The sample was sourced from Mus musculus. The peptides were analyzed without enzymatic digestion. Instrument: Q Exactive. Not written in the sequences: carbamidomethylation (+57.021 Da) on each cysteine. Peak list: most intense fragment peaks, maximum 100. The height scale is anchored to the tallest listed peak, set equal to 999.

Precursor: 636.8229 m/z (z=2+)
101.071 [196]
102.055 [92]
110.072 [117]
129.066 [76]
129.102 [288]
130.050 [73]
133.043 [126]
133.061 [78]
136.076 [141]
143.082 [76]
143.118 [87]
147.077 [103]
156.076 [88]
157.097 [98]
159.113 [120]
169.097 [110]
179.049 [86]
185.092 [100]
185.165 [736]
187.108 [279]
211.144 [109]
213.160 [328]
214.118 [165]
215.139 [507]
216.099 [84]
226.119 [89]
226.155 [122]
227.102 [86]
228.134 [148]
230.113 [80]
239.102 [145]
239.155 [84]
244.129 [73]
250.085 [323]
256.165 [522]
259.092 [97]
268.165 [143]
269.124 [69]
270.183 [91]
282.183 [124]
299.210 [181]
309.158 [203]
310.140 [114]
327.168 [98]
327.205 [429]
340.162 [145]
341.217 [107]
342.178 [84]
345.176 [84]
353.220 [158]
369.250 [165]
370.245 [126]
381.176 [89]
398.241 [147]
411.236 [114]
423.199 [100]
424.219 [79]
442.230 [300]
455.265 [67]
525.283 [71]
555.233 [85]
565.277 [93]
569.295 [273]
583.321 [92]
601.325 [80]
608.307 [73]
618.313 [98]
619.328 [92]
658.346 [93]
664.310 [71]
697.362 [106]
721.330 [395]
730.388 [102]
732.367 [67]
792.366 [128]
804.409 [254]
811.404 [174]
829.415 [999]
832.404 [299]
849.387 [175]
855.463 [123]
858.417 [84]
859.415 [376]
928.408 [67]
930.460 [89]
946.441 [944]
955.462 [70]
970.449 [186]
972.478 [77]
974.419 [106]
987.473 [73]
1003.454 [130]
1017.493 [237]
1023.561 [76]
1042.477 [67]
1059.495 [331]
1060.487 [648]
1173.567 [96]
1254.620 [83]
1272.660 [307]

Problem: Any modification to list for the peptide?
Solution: No, there is none to report.

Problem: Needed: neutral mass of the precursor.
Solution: The m/z less the proton mass (1.00728), all multiplied by 2, is 1271.631 Da.

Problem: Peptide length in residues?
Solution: A total of 14 residues.

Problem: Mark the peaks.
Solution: 101.071: imm. Q, 133.043: imm. C(cam), 185.165: a2, 213.160: b2, 226.119: int PGA, 228.134: int LGG, 250.085: y2, 269.124: int GGPG, 270.183: b3, 299.210: a4, 327.205: b4, 411.236: int PGAGK, 664.310: y6, 721.330: y7, 792.366: y8, 849.387: y9, 946.441: y10, 1003.454: y11, 1023.561: b12, 1042.477: y12-H2O, 1060.487: y12, 1173.567: y13

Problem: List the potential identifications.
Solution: VLGGPGAGKGTQCA
How sure: 99%
Runners-up: -

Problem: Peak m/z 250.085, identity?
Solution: m/z 250.085 is due to y2, that is, the last 2 residues (CA), charge 1+.